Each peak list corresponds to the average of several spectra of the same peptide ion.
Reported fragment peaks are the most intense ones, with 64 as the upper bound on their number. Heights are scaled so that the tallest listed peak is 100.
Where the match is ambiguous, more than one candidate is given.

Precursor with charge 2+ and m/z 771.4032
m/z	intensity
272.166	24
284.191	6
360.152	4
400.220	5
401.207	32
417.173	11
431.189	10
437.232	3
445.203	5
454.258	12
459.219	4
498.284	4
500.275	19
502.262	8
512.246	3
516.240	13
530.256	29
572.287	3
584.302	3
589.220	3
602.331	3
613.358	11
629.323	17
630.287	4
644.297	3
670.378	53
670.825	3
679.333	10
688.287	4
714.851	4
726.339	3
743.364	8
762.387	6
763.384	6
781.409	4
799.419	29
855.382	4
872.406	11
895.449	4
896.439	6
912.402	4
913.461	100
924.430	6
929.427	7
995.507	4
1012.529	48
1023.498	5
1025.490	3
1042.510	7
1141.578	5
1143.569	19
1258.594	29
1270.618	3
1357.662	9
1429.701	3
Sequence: IAVDMVNEGLVEPR
Confidence in the match: near certain, 99%
PTMs: none
Molecular formula: C66H112N18O22S
Calculated monoisotopic mass: 1540.7919 Da
Cleavages seen: 12 of 13
Protein match: Pyruvate, phosphate dikinase 1, chloroplastic (PPDK1, P11155)
Location: 423-436
Fragment ions:
272.166	24	y2
284.191	6	b3
360.152	4	?
400.220	5	?
401.207	32	y3
417.173	11	internal-AVDM
431.189	10	?
437.232	3	?
445.203	5	internal-VDMV
454.258	12	?
459.219	4	?
498.284	4	?
500.275	19	y4
502.262	8	a5
512.246	3	b5-H2O
516.240	13	?
530.256	29	b5
572.287	3	y10++
584.302	3	?
589.220	3	?
602.331	3	?
613.358	11	y5
629.323	17	b6
630.287	4	?
644.297	3	?
670.378	53	y6
670.825	3	y12-NH3++
679.333	10	y12++
688.287	4	?
714.851	4	y13++
726.339	3	b7-NH3
743.364	8	b7
762.387	6	precursor-H2O++
763.384	6	?
781.409	4	y7-H2O
799.419	29	y7
855.382	4	b8-NH3
872.406	11	b8
895.449	4	y8-H2O
896.439	6	y8-NH3
912.402	4	b9-NH3
913.461	100	y8
924.430	6	?
929.427	7	b9
995.507	4	y9-NH3
1012.529	48	y9
1023.498	5	?
1025.490	3	b10-NH3
1042.510	7	b10
1141.578	5	b11
1143.569	19	y10
1258.594	29	y11
1270.618	3	b12
1357.662	9	y12
1429.701	3	?

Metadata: The sample was obtained from Zea mays. MS2 fragmentation method: CID.